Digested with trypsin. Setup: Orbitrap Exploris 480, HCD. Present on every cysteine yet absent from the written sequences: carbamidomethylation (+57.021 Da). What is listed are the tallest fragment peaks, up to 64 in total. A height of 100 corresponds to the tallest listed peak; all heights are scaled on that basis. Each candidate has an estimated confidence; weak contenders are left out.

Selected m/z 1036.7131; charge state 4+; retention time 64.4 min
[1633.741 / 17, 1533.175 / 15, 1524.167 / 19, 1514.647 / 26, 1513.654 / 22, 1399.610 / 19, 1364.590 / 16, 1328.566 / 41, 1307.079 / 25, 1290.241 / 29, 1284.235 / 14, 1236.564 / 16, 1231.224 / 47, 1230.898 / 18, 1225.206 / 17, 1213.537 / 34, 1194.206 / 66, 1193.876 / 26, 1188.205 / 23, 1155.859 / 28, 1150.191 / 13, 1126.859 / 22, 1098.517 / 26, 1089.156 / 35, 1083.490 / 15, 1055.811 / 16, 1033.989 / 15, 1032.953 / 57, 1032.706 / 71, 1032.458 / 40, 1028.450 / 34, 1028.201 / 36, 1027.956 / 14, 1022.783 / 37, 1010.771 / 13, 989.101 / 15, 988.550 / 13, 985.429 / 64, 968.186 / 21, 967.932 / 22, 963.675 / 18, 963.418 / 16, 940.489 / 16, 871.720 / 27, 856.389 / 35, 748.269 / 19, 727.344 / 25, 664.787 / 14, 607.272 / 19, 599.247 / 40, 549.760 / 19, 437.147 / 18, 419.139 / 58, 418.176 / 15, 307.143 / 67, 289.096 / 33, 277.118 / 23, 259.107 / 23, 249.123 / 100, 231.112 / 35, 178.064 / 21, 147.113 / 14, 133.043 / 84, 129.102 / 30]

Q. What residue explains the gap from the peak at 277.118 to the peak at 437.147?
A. It works out to 160.029, which fits cysteine (C) with carbamidomethylation (residue mass 160.031).

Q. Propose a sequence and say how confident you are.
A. EFCQNSITVTHVDKRDDDNLNENADDIEEKYECK
Estimated confidence: very high

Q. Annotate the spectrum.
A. 147.113: y1+, 307.143: y2+, 599.247: y4+, 727.344: y5+, 856.389: y6+, 985.429: y7+, 1098.517: y8+, 549.760: y8++, 1213.537: y9+, 607.272: y9++, 1328.566: y10+, 664.787: y10++, 1399.610: y11+, 1513.654: y12+, 1307.079: y21++, 871.720: y21+++, 1364.590: y22++, 1533.175: y25++, 1089.156: y27+++, 1126.859: y28+++, 1155.859: y29+++, 1193.876: y30+++, 1236.564: y31+++, 277.118: b2+, 437.147: b3+, 129.102: y1-H2O+, 418.176: y3-H2O+, 1524.167: y25-H2O++, 259.107: b2-H2O+, 419.139: b3-H2O+, 748.269: b6-H2O+, 1514.647: b13-NH3+, 249.123: a2+, 1032.458: precursor-NH3++++, 289.096: CQ internal, 133.043: imm(C(cam)), 1032.706: precursor-NH3++++ iso1, 1032.953: precursor-NH3++++ iso2, 1194.206: y30+++ iso1

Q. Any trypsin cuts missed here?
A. Yes; the enzyme missed 3, after K14, R15 and K30.

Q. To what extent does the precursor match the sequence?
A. The calculated m/z is 1036.7090, so the error is +3.9 ppm.